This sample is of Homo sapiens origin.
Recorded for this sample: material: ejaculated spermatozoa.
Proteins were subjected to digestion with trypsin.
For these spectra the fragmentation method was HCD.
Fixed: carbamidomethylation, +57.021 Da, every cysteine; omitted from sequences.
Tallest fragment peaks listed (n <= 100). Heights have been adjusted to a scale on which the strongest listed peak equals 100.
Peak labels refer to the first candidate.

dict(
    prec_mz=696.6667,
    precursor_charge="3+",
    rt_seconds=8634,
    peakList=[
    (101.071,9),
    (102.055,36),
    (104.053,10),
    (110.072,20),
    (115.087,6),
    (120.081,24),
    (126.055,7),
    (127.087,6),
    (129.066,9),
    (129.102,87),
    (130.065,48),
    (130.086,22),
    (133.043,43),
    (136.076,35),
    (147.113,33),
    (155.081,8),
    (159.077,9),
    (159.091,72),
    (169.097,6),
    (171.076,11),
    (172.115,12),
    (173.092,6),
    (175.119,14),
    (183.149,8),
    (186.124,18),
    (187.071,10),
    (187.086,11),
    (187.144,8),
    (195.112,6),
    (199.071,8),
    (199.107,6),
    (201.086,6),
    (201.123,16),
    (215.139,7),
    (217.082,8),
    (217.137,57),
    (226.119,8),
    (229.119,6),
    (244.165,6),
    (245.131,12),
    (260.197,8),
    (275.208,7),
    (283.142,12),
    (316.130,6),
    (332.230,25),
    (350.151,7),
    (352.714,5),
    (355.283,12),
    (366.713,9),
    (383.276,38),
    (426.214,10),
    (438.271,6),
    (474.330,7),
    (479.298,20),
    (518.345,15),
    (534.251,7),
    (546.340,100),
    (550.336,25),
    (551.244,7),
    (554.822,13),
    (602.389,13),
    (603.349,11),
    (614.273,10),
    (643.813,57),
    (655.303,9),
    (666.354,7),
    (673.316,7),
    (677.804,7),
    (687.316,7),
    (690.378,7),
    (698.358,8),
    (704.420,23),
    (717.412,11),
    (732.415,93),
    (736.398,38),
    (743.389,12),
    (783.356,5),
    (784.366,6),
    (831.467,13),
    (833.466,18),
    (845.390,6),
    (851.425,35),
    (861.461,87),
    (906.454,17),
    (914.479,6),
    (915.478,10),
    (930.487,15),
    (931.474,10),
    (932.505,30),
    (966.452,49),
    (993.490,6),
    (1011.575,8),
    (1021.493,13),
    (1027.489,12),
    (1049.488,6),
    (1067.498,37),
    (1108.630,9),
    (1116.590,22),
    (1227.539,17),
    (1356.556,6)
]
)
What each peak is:
y1: 147.113
y2: 275.208
y3: 332.230
y4: 479.298
y5: 550.336
y7: 736.398
y8: 851.425
y8^2: 426.214
y9: 966.452
y10: 1067.498
y10^2: 534.251
y11: 1227.539
y11^2: 614.273
b3: 383.276
b4: 546.340
b5: 732.415
b5^2: 366.713
b6: 861.461
b7: 1021.493
y1-H2O: 129.102
y1-NH3: 130.086
y10-H2O: 1049.488
b2-NH3^2: 127.087
a3: 355.283
a4: 518.345
a5: 704.420
a6: 833.466
a7: 993.490
int(GE-CO): 159.077
int(EA-CO): 173.092
int(GK): 186.124
int(GE): 187.071
int(TD-H2O): 199.071
int(EA): 201.086
int(TD): 217.082
int(WE): 316.130
int(YW): 350.151
imm E: 102.055
imm F: 120.081
imm C(cam): 133.043
imm Y: 136.076
imm W: 159.091
ID: RLIYWECTDDGEAFGKK (prob. 0.99)
Theoretical neutral mass: 2086.9782 Da; Precursor mass error: +0.0 ppm; Share of listed intensity explained: 62%; Bond coverage: 13 of 16; Observed mass: 2086.978 Da; Stretches of unproven order: R1-I3, G11-E12